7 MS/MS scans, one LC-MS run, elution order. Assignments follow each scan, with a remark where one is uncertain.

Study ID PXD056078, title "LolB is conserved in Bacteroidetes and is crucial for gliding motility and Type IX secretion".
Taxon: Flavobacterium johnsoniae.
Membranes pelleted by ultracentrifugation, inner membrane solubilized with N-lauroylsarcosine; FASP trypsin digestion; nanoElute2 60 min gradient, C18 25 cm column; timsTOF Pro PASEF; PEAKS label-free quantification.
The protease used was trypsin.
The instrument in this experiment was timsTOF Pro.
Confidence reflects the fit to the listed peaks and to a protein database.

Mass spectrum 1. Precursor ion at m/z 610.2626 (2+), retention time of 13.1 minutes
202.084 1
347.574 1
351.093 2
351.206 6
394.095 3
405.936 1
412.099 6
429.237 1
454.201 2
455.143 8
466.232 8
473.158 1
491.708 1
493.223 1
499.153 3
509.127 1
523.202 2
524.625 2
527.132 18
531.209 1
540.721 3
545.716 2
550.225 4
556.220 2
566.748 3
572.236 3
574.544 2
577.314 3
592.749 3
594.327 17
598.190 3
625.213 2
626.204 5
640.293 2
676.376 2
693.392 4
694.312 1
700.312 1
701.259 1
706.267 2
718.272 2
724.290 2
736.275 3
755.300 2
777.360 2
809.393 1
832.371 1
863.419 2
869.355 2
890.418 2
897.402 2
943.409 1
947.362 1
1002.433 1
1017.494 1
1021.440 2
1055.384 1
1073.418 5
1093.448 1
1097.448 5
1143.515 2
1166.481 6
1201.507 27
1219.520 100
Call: SNGEDVKDGFK + an aluminium ion in place of three protons (+23.958 Da) (site open)
Assignment confidence: probable
Neutral mass: 1218.511 Da
Ion assignments: 202.084 b2, 351.206 y3, 394.095 b4-H2O, 412.099 b4, 466.232 y4, 509.127 b5-H2O, 527.132 b5, 566.748 y10^2, 594.327 y5, 626.204 b6, 676.376 y6-NH3, 693.392 y6, 736.275 b7-H2O, 943.409 y8-H2O, 1073.418 b10, 1219.520 parent

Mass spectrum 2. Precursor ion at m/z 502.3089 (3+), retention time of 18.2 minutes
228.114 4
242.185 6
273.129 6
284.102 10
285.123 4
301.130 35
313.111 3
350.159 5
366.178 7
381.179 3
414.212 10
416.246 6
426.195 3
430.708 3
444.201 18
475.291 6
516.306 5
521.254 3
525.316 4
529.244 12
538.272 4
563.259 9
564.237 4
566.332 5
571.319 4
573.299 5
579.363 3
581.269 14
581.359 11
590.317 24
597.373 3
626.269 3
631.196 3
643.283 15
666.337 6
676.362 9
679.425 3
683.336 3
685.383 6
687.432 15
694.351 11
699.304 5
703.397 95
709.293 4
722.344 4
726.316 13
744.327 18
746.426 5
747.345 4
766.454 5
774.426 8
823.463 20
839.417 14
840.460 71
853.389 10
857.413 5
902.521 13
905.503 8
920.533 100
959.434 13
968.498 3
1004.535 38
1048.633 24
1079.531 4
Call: MVIIKPGSVKPHAK
Assignment confidence: confident
Bonds covered: 7 of 13
Neutral mass: 1503.905 Da
Cleavage: one end was not made by the enzyme
Ion assignments: 516.306 y10-NH3^2, 566.332 internal PGSVKP, 581.359 y11^2, 679.425 y6, 687.432 y13^2, 766.454 y7, 823.463 y8, 902.521 y9-H2O, 920.533 y9, 1048.633 y10

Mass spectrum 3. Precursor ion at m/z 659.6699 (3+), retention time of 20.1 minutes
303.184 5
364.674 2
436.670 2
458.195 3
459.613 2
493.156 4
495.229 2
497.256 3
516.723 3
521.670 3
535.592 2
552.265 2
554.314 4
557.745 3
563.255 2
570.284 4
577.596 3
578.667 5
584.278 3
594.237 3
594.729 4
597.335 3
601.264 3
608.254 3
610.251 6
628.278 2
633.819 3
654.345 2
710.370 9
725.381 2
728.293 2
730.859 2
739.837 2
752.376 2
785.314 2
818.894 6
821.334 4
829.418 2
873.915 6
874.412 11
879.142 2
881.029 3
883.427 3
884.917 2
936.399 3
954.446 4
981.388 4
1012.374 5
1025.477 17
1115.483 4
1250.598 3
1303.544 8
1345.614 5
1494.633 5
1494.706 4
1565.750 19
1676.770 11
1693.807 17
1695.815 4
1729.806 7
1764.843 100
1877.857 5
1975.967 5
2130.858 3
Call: VIAGAANNQLADENVH[+57.0215]GAR
Assignment confidence: likely
Neutral mass: 1975.988 Da
Ion assignments: 497.256 y4, 597.335 b7, 633.819 y11^2, 710.370 y6, 818.894 y15^2, 873.915 y17-H2O^2, 874.412 y17-NH3^2, 954.446 y8, 1025.477 y9, 1250.598 b13-NH3, 1494.706 y13, 1565.750 y14, 1676.770 y16-NH3, 1693.807 y16, 1764.843 y17

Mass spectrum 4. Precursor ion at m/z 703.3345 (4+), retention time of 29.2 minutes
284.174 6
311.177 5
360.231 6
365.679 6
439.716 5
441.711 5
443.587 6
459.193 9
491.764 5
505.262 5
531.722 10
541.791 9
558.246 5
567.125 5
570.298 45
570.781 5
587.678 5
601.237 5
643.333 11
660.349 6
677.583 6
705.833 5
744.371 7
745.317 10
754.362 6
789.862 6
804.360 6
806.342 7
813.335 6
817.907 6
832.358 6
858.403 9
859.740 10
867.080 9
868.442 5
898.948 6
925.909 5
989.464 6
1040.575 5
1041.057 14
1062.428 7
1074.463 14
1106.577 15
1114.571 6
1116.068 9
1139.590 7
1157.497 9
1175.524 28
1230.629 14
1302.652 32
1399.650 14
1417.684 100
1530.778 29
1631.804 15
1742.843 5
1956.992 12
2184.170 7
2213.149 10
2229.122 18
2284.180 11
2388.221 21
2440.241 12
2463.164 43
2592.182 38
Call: no confident match
Neutral mass: 2809.309 Da

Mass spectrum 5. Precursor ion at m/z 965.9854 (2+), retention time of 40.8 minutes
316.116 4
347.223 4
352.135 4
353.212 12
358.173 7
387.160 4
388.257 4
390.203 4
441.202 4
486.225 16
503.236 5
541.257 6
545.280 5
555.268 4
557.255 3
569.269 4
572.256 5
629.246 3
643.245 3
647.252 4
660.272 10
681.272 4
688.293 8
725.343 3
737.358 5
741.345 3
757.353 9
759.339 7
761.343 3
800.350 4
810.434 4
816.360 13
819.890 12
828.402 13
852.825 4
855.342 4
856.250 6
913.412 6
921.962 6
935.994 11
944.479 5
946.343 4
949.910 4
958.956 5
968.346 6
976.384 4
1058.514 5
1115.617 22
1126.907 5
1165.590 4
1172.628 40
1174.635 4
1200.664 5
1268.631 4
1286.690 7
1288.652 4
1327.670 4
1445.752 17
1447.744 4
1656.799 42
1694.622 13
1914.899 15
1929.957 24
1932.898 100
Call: ADEAVC[+57.0215]IGPPPSNLSYLK
Assignment confidence: probable
Bonds covered: 5 of 17
Neutral mass: 1929.956 Da
Cleavage: one end was not made by the enzyme
Ion assignments: 316.116 b3, 486.225 b5, 759.339 b7, 816.360 b8, 913.412 b9, 921.962 y17-NH3^2, 1115.617 y10, 1172.628 y11, 1445.752 y13

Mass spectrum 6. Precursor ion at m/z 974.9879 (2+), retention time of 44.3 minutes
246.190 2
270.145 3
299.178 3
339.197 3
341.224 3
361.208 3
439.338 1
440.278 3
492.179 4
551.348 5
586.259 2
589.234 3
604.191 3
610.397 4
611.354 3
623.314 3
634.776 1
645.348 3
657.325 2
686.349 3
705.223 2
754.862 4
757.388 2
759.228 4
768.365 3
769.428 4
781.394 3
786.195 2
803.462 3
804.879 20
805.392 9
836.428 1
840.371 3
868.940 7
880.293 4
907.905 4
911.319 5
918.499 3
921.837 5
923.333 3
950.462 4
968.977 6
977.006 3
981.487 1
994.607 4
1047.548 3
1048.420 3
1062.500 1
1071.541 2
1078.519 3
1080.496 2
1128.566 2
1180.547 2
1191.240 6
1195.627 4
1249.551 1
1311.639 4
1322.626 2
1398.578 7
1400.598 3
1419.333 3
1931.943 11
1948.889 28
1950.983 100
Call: not identified
Neutral mass: 1947.961 Da

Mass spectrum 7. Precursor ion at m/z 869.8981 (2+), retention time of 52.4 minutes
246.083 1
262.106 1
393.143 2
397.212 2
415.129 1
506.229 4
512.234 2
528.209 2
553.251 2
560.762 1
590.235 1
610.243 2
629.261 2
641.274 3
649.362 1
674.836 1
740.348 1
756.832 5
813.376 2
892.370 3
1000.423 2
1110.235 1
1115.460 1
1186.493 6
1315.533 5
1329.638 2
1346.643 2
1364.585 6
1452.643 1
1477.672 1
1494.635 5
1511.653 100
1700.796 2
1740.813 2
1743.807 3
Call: NIPVEADEIETLMNE with a sodium ion in place of a proton (+21.982 Da); the site is not settled
Assignment confidence: probable
Neutral mass: 1737.782 Da
Ion assignments: 262.106 y2, 393.143 y3, 506.229 y4, 512.234 internal PVEAD, 1000.423 y8, 1115.460 y9, 1186.493 y10, 1315.533 y11, 1329.638 b12-NH3, 1346.643 b12, 1477.672 b13, 1494.635 y13-NH3, 1511.653 y13